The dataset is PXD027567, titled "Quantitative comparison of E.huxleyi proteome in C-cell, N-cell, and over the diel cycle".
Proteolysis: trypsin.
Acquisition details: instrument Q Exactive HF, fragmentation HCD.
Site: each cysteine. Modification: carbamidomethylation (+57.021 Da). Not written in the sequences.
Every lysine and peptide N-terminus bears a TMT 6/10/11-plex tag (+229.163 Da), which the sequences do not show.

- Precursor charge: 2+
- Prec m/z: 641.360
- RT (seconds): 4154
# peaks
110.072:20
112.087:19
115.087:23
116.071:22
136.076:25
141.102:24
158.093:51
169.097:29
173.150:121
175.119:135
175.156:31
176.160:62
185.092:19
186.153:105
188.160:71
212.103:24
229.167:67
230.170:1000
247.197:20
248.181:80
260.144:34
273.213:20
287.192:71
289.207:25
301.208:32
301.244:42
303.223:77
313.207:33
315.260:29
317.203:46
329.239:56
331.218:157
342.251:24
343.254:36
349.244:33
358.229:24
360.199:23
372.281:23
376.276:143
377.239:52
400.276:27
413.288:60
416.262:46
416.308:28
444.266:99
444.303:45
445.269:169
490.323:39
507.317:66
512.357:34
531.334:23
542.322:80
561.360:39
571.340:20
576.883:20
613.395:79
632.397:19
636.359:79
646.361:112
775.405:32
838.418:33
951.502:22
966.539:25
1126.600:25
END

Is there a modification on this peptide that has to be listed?
Negative.

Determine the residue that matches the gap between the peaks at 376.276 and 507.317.
It works out to 131.041, which fits methionine (M) (residue mass 131.040).

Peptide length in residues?
Number of residues: 7.

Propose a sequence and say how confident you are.
TISDEMK (confident)

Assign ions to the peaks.
376.276 y1, 507.317 y2, 636.359 y3, 838.418 y5, 951.502 y6, 331.218 b1, 444.303 b2, 531.334 b3, 646.361 b4, 775.405 b5, 303.223 a1, 416.308 a2, 230.170 intact tag

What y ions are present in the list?
y1, y2, y3, y5 and y6.